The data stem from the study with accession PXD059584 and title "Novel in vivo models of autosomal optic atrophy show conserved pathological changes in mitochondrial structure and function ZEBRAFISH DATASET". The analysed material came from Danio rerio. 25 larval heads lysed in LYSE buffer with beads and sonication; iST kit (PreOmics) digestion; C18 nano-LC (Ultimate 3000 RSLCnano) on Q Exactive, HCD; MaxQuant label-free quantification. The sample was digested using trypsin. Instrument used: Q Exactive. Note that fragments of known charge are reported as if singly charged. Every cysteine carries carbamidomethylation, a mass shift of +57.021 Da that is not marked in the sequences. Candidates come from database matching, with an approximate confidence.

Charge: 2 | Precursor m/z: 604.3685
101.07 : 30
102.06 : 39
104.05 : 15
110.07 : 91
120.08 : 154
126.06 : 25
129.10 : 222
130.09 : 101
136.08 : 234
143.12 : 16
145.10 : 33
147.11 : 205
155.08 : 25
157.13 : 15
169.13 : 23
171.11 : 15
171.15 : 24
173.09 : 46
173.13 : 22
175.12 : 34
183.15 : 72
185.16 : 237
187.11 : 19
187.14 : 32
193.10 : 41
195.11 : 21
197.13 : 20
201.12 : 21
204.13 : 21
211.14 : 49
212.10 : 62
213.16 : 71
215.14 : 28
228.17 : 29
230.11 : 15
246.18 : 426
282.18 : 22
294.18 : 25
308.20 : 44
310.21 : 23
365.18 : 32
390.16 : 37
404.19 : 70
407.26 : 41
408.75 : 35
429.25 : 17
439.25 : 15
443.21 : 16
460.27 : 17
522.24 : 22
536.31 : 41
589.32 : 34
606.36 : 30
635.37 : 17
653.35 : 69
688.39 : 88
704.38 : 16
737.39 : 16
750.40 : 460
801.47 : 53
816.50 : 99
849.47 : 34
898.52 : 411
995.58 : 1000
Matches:
1) LVPPIVEVDVK | secure
Matched intensity: 64%
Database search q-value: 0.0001
Protein match: Titin isoform X1 (ttn.2, A0AC58GHF7)
Position in protein: 16202-16212
Interpreted peaks:
immonium E: 102.06
y1-H2O: 129.10
y1-NH3: 130.09
y1: 147.11
VP-CO internal: 169.13
PI-CO internal: 183.15
a2: 185.16
PP internal: 195.11
VP internal: 197.13
PI internal: 211.14
b2: 213.16
y2-H2O: 228.17
y2: 246.18
VPP internal: 294.18
PPI internal: 308.20
b3: 310.21
b4: 407.26
PIVE internal: 439.25
VEVD internal: 443.21
y4: 460.27
PPIVE internal: 536.31
y5: 589.32
PPIVEV internal: 635.37
PIVEVD internal: 653.35
y6: 688.39
y7: 801.47
y8: 898.52
y9: 995.58